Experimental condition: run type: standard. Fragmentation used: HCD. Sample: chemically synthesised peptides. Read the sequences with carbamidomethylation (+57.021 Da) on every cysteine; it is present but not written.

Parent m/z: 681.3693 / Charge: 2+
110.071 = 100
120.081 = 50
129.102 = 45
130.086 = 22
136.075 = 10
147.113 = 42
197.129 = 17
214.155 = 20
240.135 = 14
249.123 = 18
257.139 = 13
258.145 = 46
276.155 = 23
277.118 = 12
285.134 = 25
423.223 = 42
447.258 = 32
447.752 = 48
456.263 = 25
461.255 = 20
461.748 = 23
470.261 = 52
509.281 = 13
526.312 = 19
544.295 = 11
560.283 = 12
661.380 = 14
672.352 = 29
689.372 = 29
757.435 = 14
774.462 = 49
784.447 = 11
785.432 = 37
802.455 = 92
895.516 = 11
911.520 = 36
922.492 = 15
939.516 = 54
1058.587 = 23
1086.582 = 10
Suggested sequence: QLQRYLHFEK (high)
Modified residues: none
Calculated monoisotopic mass: 1360.7252 Da
Intensity explained: 83%
Backbone bonds with an ion: 6 of 9
Precursor neutral mass: 1360.724 Da
Stretches of unproven order: Q1-R4
What each peak is: 110.07: immonium H, 802.46: b6, 939.52: b7, 470.26: b7²⁺, 120.08: immonium F, 774.46: a6, 258.15: y2-H2O, 129.10: y1-H2O, 423.22: y3, 147.11: y1, 785.43: b6-NH3, 911.52: a7, 689.37: b5, 285.13: internal HF, 1058.59: a8, 276.16: y2, 461.75: b7-NH3²⁺, 130.09: y1-NH3, 214.16: a2, 461.26: b7-H2O²⁺, 526.31: b4, 249.12: internal FE-CO, 922.49: b7-NH3, 661.38: a5, 257.14: internal HF-CO, 509.28: b4-NH3, 277.12: internal FE, 560.28: y4, 784.45: b6-H2O, 1086.58: b8, 136.08: immonium Y